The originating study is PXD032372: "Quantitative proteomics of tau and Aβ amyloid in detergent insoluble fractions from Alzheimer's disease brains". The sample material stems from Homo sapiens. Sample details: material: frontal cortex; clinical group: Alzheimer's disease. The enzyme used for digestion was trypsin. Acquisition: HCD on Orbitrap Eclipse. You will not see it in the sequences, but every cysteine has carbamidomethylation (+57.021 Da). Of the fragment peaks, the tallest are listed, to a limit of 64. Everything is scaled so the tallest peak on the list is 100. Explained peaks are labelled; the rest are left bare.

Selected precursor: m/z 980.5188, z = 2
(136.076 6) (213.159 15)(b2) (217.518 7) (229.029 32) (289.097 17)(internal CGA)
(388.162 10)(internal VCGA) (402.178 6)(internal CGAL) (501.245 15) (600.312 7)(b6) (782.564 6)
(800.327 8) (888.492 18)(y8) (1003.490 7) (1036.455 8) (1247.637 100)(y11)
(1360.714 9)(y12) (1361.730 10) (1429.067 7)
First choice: VLVCGALPFDGSTLQNLR
Estimated probability: 0.60
Neutral mass: 1959.023 Da